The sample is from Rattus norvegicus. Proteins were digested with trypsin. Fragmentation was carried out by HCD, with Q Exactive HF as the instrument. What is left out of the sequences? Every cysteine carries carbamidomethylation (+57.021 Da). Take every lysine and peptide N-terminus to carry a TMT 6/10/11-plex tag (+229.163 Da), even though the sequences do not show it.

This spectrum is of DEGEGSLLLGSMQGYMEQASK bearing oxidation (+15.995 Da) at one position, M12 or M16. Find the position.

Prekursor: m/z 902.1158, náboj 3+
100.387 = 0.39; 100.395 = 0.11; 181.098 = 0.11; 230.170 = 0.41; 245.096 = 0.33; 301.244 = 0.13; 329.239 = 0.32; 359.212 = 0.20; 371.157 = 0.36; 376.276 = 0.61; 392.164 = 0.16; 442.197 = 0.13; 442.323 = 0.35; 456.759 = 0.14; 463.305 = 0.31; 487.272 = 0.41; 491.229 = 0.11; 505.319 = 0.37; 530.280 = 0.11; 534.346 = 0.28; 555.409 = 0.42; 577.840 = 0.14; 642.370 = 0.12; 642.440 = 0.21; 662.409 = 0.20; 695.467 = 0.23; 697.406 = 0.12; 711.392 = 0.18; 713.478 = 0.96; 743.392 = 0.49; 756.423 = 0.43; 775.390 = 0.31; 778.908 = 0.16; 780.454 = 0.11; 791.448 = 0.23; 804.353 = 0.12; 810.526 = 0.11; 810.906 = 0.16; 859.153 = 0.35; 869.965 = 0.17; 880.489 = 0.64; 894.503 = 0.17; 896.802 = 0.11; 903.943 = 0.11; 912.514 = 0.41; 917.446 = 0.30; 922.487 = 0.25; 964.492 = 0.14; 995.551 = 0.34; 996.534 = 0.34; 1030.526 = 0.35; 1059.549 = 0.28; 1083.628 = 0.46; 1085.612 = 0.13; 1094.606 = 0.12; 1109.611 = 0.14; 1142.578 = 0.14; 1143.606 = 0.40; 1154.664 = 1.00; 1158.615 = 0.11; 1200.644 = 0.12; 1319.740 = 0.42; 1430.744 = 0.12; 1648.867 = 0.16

ion(s): y6+ at 922.487 and y8+ at 1142.578 | fits: M12 | does not fit: M16. M12 is the site: DEGEGSLLLGSM(ox)QGYMEQASK.

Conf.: 99%
Ions assigned: intact tag = 230.170, y1+ = 376.276, y2+ = 463.305, y3+ = 534.346, y4+ = 662.409, y5+ = 791.448, b6+ = 804.353, b7+ = 917.446, y6+ = 922.487, b8+ = 1030.526, y8+ = 1142.578, b9+ = 1143.606, b10+ = 1200.644